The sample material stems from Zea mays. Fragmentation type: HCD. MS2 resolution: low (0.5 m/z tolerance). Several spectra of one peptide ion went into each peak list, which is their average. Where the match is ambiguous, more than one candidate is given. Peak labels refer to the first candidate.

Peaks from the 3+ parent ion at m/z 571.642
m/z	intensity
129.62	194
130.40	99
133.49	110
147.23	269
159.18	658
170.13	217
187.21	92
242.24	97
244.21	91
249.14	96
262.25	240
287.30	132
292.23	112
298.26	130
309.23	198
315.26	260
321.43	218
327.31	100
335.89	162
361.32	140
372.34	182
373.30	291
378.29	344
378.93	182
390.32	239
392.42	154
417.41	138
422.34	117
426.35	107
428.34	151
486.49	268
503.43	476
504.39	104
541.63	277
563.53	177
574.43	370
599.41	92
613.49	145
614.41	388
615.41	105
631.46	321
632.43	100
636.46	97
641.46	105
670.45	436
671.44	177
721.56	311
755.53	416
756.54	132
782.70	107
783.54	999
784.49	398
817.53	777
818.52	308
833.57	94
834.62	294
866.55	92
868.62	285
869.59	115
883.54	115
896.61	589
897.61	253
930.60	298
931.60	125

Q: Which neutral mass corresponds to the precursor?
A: Applying (m/z − 1.00728) × 3 yields 1711.904 Da.

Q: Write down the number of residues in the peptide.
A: 14 amino acid residues.

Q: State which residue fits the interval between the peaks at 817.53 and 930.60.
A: For a gap of 113.07, the match is leucine or isoleucine (L/I), with residue mass 113.08.

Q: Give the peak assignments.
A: 147.23 -> y1 | 159.18 -> immonium W | 187.21 -> b2-H2O | 244.21 -> y2-H2O | 262.25 -> y2 | 287.30 -> b5 2+ | 335.89 -> b6 2+ | 361.32 -> b3 | 372.34 -> y3-H2O | 373.30 -> y3-NH3 | 390.32 -> y3 | 392.42 -> b7 2+ | 503.43 -> y4 | 504.39 -> y4 iso1 | 613.49 -> y5-H2O | 614.41 -> y5-NH3 | 615.41 -> y5-NH3 iso1 | 631.46 -> y5 | 632.43 -> y5 iso1 | 670.45 -> b6 | 671.44 -> b6 iso1 | 783.54 -> b7 or y13 2+ | 817.53 -> y6 | 818.52 -> y6 iso1 | 896.61 -> b8 | 897.61 -> b8 iso1 | 930.60 -> y7 | 931.60 -> y7 iso1

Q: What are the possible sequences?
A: FGRPDPLLWQIQDK
Assignment confidence: 99%

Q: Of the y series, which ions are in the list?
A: y1, y2, y3, y4, y5, y6 and y7.